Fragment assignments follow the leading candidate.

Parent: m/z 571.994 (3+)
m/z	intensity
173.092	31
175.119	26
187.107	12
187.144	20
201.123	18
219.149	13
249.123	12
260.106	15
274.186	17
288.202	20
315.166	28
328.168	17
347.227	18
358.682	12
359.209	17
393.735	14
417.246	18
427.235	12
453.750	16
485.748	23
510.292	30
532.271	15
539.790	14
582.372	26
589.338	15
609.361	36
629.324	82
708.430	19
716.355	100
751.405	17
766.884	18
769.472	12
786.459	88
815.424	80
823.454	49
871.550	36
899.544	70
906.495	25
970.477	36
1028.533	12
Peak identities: 175.119: y1 +R; 288.202: y2 +I; 417.246: y3 +E; 532.271: y4 +D; 629.324: y5 +P; 315.166: y5(2+); 716.355: y6 +S; 358.682: y6(2+); 815.424: y7 +V; 582.372: b5; 786.459: b7 +FG; 393.735: b7(2+); 899.544: b8 +I; 219.149: b4-17(2+); 871.550: a8; 187.107: internal VS
Peptide call: VRVVQFGIVSPDEIR (confidence 0.99)
Calculated monoisotopic mass: 1712.9574 Da | Intensity explained: 56% | Cleavages seen: 9 of 14 | Precursor neutral mass: 1712.960 Da | Residues whose order the peaks leave open: V1-Q5, F6-G7

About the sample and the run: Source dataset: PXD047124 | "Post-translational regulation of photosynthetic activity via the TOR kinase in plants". Taxon: Nicotiana benthamiana. The sample: material: leaf. Cleavage enzyme: trypsin. Mass spectrometer Q Exactive, fragmentation HCD.